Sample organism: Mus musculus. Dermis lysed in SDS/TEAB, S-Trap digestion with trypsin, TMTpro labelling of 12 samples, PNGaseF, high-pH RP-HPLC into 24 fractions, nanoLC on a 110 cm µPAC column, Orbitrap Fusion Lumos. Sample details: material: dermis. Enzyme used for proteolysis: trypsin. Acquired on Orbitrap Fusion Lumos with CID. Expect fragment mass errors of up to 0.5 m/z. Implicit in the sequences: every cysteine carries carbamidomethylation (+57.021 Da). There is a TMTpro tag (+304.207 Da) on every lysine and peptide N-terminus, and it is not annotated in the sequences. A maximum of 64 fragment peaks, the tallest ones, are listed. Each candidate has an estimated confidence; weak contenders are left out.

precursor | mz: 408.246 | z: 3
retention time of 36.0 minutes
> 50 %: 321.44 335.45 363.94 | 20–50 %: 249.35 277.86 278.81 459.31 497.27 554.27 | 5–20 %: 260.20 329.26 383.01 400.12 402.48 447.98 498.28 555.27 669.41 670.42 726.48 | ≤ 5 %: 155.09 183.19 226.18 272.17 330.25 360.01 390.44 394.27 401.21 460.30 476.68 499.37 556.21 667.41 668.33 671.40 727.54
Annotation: 249.35: y5++, 272.17: y2+, 277.86: y6++, 278.81: b3++, 329.26: y3+, 335.45: b4++, 363.94: b5++, 383.01: y8++, 400.12: y4+, 401.21: y4+ 13C, 447.98: b7++, 459.31: b2+, 460.30: b2+ 13C, 497.27: y5+, 498.28: y5+ 13C, 554.27: y6+, 555.27: y6+ 13C, 667.41: y7+, 668.33: y7+ 13C, 669.41: b4+, 670.42: b4+ 13C, 726.48: b5+, 727.54: b5+ 13C
Match: PGPIGPAGPR
Posterior probability: 99%
Mods: only the fixed ones
Chemical formula: C49[13C]7H92N14[15N]2O14
Intensity explained: 86%
Backbone bonds with an ion: 7 of 9
From protein: Collagen alpha-2(I) chain (Col1a2, Q01149)
Residues: 483-492
Measured neutral mass: 1221.716 Da
Stretches of unproven order: P1-G2, P9-R10